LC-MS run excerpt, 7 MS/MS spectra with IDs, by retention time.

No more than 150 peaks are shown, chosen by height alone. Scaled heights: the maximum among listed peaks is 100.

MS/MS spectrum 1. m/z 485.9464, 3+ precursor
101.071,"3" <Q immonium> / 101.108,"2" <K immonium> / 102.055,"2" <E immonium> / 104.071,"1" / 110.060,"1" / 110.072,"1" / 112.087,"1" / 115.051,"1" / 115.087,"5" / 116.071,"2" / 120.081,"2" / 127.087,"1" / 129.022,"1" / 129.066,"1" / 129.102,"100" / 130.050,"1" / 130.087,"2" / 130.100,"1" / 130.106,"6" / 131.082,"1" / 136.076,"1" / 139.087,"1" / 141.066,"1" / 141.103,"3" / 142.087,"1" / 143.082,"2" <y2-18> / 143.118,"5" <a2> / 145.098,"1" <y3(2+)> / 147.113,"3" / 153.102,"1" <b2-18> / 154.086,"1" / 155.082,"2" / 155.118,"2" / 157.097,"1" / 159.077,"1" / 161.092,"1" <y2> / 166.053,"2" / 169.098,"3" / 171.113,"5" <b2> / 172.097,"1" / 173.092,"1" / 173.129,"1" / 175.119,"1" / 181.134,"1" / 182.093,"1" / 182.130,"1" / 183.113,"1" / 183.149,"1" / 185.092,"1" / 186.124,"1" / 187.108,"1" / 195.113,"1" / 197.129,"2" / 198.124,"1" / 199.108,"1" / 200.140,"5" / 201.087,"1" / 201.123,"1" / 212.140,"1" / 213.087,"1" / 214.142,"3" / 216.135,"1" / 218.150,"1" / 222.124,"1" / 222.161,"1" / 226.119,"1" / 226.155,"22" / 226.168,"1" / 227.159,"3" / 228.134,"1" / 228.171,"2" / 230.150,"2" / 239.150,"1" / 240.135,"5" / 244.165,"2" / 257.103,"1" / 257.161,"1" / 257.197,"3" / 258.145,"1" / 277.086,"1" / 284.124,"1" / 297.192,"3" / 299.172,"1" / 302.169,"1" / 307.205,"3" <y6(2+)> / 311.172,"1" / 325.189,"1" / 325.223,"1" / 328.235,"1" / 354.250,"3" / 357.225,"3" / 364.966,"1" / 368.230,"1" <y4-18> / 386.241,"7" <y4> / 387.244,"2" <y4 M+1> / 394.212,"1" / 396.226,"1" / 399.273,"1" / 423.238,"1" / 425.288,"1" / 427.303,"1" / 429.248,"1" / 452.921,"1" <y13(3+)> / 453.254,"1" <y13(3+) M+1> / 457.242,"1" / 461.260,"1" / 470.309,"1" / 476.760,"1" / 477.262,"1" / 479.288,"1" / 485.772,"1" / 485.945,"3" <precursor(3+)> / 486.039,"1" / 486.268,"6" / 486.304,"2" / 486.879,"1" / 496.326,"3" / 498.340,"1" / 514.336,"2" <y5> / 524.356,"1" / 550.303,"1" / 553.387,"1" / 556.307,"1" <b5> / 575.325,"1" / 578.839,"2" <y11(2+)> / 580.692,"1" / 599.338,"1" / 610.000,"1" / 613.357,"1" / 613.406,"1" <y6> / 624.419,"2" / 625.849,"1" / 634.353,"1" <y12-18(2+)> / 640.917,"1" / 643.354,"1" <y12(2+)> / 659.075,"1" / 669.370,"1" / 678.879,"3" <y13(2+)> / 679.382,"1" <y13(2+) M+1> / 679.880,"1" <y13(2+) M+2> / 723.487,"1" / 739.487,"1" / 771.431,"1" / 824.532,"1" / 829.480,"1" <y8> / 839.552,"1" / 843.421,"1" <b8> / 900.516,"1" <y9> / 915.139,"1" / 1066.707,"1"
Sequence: VAEKQATDVKPKAA
Confidence in the match: good
Precursor error: +5.5 ppm; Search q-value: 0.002; Protein match: Microtubule-associated protein 1B (MAP1B, P46821); Position in protein: 620-633; Taxon: Homo sapiens

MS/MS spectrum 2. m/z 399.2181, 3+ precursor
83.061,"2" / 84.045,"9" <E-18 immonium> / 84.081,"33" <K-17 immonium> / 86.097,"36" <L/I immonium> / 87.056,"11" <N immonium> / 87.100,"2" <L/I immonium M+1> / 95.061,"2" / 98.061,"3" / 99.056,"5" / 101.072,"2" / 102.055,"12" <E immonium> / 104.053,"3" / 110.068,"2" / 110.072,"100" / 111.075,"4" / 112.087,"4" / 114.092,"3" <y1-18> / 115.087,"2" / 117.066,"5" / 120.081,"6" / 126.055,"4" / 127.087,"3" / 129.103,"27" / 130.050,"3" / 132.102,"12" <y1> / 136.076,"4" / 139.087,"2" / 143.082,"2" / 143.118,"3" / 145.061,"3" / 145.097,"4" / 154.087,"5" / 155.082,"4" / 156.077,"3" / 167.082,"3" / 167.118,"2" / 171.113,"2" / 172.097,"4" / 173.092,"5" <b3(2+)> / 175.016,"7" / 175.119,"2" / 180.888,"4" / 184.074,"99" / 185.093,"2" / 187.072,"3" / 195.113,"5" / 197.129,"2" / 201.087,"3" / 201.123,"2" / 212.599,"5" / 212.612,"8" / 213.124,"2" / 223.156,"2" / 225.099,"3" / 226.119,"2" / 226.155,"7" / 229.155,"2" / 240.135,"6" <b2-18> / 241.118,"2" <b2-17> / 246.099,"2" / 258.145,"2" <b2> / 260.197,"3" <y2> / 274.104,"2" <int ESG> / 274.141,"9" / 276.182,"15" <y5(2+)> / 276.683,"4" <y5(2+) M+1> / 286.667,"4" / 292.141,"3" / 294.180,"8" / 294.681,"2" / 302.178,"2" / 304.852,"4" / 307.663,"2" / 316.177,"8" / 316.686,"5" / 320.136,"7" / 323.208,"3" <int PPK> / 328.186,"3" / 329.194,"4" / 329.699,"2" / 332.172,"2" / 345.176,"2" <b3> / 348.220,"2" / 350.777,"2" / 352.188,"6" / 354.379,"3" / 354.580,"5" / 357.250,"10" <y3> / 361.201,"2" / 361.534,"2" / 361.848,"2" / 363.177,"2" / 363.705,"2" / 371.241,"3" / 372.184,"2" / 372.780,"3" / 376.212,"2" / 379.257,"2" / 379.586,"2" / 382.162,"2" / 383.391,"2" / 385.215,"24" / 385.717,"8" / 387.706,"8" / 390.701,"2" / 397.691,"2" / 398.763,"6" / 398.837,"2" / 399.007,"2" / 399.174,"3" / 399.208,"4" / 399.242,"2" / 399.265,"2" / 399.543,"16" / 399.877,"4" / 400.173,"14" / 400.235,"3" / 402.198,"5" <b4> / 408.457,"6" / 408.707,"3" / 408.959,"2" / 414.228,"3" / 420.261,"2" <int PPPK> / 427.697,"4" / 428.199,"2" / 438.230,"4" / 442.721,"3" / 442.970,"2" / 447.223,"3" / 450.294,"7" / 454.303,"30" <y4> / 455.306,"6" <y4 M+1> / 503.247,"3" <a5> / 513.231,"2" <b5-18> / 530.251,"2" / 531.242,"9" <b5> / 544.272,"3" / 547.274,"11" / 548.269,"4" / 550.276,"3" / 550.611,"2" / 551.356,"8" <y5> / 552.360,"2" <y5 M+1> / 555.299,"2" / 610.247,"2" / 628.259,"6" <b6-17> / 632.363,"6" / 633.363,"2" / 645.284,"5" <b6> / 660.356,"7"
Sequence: KESGENPPPKL
Confidence in the match: firm
Precursor error: +6.7 ppm; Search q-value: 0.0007; Protein match: Chromosome-associated kinesin KIF4A (KIF4A, O95239); Position in protein: 785-795; Taxon: Homo sapiens

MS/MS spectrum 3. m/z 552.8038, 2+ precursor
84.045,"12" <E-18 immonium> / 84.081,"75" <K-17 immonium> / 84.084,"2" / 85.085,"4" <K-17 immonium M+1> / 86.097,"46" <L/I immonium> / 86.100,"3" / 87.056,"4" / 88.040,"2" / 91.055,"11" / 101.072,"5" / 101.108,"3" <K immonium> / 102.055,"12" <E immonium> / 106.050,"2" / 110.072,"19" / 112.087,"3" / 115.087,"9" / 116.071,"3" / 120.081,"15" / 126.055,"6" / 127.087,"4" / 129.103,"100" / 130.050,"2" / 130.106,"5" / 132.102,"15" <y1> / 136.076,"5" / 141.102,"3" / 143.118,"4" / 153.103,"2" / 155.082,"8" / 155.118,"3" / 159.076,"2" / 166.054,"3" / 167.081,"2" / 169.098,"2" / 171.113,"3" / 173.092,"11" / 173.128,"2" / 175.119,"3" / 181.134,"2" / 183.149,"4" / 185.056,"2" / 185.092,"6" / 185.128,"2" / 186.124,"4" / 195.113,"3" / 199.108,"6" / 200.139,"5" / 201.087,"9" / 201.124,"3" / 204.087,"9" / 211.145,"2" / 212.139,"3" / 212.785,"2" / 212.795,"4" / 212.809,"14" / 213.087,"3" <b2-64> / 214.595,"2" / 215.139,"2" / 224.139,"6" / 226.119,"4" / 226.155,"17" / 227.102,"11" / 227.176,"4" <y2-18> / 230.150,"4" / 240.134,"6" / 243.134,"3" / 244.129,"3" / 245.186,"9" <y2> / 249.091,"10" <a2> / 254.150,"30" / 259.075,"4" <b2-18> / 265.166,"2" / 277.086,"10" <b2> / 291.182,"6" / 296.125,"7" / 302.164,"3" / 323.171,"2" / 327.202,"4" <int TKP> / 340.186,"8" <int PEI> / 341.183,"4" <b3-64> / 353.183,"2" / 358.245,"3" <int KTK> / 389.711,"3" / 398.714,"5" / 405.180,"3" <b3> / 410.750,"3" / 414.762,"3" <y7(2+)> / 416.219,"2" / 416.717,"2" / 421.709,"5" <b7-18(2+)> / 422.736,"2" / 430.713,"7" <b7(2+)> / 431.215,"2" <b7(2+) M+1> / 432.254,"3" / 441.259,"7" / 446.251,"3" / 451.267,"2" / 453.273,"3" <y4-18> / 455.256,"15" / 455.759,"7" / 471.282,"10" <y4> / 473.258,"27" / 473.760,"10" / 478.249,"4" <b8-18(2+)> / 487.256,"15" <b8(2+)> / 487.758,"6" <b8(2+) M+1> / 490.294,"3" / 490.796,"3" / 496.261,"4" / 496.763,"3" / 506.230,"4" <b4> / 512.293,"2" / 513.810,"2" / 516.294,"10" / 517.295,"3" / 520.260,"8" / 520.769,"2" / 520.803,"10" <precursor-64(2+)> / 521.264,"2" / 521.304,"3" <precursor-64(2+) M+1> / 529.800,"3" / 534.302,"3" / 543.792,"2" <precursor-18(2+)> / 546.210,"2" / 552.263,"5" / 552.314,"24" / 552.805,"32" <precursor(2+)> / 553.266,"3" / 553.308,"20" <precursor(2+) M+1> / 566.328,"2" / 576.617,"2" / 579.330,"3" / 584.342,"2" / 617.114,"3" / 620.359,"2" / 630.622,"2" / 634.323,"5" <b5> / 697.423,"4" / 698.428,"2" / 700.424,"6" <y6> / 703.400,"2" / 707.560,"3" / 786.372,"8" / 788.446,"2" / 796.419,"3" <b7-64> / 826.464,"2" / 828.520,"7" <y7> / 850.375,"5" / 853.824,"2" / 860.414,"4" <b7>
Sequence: M[Oxidation]EKTKPEIL
Confidence in the match: firm
Precursor error: +3.1 ppm; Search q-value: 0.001; Protein match: Protein zyg-11 homolog B (ZYG11B, Q9C0D3); Position in protein: 355-363; Taxon: Homo sapiens

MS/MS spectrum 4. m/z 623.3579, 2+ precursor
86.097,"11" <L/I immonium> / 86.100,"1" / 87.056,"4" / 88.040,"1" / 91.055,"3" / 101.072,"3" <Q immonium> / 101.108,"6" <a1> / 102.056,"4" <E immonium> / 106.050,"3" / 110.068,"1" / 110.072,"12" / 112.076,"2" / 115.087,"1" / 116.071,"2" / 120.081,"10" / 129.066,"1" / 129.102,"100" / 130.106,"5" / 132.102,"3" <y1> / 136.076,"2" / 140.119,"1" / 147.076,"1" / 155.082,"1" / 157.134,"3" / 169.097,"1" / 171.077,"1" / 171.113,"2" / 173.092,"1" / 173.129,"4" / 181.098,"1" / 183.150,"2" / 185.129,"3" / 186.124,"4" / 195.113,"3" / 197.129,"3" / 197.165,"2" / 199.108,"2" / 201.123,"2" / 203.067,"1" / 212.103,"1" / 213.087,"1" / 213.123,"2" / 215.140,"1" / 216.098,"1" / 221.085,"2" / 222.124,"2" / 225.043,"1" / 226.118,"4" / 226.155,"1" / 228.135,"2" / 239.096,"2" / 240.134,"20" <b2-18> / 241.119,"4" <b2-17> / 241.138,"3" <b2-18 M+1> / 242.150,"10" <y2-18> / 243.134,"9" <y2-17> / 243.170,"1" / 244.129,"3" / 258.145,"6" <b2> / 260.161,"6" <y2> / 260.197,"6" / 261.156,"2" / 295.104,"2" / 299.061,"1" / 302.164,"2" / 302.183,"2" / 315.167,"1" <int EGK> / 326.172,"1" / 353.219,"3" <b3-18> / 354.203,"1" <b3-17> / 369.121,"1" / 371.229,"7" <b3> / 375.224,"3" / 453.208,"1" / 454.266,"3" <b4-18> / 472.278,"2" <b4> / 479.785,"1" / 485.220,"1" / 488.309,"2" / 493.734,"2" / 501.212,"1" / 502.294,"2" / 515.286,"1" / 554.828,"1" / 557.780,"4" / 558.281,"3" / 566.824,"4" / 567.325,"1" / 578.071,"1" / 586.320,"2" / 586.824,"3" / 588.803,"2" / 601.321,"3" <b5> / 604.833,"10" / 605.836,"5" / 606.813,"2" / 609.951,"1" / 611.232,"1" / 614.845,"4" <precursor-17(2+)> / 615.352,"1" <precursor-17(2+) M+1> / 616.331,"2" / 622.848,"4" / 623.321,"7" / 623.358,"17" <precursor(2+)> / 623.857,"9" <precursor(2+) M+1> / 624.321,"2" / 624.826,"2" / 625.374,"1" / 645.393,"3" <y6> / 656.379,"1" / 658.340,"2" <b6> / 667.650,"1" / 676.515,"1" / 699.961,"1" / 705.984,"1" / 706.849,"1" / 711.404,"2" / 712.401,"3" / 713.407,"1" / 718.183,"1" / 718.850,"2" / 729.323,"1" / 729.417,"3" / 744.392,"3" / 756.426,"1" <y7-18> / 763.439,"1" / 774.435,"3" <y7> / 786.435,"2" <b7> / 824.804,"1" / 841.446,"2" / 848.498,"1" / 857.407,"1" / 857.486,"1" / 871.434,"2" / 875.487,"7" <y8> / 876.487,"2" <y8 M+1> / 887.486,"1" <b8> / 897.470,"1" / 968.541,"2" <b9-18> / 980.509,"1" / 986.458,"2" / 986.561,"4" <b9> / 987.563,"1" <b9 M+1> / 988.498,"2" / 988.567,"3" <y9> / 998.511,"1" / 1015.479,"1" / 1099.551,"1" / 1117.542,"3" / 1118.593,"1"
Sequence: KEITEGKTVQI
Confidence in the match: firm
Precursor error: +2.9 ppm; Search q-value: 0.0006; Protein match: Uridine-cytidine kinase 2 (UCK2, Q9BZX2); Position in protein: 99-109; Taxon: Homo sapiens
Likely co-fragmented peptide: KEFESHLDKL/2 at m/z 623.33, with 260.197 is y2, 375.224 is y3, 488.309 is y4, 712.401 is y6, 841.446 is y7, 871.434 is b7, 986.458 is b8

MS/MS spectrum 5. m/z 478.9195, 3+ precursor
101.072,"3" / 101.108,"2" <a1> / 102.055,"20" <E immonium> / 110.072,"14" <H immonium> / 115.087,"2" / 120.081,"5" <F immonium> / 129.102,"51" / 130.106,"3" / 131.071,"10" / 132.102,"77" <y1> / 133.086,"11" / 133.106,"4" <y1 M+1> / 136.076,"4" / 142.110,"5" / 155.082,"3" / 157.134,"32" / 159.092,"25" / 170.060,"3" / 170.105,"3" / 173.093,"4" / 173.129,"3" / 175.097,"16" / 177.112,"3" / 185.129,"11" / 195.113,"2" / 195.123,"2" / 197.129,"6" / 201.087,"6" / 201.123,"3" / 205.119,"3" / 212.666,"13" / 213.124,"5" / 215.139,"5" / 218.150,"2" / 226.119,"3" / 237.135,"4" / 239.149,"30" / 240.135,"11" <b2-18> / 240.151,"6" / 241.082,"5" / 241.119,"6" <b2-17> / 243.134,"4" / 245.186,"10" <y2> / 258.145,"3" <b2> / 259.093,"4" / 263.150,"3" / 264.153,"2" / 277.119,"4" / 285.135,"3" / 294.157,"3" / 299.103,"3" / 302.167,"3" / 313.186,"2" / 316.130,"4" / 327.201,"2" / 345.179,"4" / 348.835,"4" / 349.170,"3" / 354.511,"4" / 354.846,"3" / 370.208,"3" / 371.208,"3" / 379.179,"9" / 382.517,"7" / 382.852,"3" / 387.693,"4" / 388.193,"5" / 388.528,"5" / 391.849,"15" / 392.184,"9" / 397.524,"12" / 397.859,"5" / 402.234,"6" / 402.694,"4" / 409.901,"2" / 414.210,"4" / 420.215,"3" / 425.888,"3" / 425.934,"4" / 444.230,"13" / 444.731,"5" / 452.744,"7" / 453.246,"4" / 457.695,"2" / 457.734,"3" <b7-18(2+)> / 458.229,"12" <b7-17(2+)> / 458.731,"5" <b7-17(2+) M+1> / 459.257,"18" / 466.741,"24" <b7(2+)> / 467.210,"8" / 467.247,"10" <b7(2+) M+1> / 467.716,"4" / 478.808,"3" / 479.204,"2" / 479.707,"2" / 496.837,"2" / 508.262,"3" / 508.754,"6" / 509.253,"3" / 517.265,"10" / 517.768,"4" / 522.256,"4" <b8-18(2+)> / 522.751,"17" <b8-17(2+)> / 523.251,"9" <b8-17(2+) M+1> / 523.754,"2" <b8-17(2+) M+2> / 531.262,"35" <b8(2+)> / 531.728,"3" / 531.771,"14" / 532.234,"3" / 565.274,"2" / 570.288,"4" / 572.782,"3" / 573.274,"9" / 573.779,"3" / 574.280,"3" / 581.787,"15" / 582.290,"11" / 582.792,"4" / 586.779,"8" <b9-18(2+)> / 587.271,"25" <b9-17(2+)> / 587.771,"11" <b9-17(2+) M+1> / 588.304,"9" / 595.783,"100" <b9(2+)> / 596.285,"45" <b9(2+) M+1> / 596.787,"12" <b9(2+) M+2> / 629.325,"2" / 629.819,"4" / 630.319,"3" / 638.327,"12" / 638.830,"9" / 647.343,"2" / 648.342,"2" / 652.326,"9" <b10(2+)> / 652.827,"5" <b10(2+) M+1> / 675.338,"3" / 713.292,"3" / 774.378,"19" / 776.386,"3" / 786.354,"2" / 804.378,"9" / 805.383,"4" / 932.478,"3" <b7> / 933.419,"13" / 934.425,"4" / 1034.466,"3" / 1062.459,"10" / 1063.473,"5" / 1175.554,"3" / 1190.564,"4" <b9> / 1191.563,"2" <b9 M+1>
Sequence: KEFSRFHEEIL
Confidence in the match: firm
Precursor error: +4.4 ppm; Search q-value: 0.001; Protein match: Rod cGMP-specific 3',5'-cyclic phosphodiesterase subunit beta (PDE6B, P35913); Position in protein: 784-794; Taxon: Homo sapiens

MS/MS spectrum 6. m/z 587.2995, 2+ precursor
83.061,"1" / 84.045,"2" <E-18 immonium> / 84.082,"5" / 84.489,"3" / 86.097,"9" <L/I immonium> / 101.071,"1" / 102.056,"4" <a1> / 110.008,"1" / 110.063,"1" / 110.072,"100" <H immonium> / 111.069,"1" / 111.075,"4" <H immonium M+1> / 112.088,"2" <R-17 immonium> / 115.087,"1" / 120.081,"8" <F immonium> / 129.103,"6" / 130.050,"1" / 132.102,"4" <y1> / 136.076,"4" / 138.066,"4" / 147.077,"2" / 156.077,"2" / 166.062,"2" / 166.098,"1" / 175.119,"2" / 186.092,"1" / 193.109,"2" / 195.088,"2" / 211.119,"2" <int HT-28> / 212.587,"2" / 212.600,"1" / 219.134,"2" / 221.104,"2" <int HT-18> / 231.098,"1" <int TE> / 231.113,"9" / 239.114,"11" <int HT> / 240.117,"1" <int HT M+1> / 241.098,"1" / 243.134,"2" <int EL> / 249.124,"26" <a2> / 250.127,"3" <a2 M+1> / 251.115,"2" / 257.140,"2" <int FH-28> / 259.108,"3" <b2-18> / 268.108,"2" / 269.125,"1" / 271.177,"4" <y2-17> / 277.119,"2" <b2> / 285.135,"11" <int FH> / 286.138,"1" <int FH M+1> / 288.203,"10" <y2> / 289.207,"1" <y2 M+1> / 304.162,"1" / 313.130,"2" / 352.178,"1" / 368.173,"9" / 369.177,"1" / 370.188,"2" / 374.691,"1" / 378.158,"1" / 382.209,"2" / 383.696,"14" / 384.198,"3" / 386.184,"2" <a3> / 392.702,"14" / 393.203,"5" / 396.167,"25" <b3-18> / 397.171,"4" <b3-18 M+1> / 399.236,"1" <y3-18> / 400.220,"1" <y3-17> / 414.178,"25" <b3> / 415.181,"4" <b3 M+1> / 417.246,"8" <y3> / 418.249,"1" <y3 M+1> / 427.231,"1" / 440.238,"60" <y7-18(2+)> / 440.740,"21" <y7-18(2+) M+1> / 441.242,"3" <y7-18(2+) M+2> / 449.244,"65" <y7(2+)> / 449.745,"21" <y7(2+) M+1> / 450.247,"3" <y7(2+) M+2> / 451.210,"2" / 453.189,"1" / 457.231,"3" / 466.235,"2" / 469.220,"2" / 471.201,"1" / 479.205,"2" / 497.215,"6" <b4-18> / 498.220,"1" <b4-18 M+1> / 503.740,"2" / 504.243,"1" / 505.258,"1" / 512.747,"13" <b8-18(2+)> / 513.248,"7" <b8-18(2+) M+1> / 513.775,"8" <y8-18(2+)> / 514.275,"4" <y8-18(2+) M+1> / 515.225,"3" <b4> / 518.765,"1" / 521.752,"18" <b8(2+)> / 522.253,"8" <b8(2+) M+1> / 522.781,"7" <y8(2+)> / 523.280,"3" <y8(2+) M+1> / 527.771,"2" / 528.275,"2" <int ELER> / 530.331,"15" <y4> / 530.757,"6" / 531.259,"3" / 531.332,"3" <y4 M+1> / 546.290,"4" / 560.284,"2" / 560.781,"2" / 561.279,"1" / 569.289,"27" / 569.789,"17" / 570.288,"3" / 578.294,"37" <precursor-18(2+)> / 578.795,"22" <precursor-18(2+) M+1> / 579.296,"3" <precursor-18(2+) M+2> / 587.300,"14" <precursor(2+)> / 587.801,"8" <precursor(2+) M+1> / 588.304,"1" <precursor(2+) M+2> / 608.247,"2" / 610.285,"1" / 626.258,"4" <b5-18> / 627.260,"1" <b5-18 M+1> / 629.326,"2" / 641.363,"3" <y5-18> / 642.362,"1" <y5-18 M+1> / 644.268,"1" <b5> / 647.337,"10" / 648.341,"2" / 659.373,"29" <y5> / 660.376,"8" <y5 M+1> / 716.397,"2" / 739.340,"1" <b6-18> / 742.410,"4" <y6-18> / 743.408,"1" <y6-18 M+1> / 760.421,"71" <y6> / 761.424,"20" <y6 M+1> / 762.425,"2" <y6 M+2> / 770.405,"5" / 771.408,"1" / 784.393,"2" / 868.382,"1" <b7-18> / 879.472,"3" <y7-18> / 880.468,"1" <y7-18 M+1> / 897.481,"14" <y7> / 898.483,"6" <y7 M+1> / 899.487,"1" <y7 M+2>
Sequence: EFHTELERL
Confidence in the match: firm
Precursor error: +1.6 ppm; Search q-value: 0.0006; Protein match: 26S proteasome non-ATPase regulatory subunit 8 (PSMD8, P48556); Position in protein: 207-215; Taxon: Homo sapiens

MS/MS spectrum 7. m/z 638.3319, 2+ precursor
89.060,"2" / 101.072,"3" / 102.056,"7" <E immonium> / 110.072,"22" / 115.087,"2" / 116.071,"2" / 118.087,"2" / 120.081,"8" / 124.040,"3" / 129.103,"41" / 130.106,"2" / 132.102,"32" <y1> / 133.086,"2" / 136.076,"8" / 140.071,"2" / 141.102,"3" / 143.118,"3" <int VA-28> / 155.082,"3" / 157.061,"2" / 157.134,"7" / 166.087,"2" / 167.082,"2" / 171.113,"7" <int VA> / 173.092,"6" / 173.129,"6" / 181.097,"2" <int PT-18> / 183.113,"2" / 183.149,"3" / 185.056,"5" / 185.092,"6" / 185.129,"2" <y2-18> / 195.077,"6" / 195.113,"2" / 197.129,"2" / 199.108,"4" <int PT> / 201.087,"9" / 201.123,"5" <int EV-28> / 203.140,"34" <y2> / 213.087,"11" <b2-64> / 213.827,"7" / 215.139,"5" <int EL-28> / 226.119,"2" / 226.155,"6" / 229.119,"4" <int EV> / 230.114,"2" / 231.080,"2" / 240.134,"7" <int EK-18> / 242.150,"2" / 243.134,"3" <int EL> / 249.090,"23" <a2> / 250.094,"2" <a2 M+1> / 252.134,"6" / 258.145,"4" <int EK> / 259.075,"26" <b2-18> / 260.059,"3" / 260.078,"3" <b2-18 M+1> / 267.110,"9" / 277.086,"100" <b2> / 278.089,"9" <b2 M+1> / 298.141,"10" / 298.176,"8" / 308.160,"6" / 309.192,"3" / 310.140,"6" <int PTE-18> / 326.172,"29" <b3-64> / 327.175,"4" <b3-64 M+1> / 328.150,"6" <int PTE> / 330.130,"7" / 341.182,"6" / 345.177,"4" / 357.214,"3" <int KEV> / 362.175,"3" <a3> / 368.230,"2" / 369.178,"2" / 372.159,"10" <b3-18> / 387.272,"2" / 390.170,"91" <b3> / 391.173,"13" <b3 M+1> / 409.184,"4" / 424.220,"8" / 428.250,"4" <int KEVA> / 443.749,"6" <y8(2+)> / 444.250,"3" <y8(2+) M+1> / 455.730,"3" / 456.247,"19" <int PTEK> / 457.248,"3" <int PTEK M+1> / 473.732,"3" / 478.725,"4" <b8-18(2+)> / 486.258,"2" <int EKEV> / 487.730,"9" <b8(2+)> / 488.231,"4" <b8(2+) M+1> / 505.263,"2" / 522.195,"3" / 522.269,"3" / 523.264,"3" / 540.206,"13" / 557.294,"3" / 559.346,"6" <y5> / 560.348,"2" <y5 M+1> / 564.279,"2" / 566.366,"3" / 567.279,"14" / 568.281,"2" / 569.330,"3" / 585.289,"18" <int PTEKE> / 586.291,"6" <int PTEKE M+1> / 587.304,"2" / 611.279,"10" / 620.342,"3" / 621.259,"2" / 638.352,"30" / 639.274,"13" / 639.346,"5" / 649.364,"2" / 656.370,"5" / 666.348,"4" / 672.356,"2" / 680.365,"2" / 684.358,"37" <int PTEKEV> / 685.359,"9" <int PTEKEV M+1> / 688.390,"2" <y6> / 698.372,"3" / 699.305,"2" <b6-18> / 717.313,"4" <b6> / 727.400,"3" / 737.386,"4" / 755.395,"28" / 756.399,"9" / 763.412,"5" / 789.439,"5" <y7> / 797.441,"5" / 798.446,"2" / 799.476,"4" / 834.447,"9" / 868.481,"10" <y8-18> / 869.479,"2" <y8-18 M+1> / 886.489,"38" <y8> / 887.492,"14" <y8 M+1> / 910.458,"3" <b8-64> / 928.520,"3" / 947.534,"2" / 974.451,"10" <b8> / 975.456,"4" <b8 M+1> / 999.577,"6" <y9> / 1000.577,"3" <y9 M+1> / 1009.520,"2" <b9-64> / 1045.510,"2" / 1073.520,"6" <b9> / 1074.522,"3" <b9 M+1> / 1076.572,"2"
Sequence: M[Oxidation]ELPTEKEVAL
Confidence in the match: firm
Precursor error: +5.0 ppm; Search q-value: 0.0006; Protein match: Microtubule-associated protein 4 (MAP4, P27816); Position in protein: 306-316; Taxon: Homo sapiens

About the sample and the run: Material from Homo sapiens was analysed. The sample: strain: HAP1; material: cultured cells; extract: HLA class I immunopeptides (W6/32 immunoprecipitation). The experiment did not involve protease digestion of the sample. Acquisition: HCD on Q Exactive HF.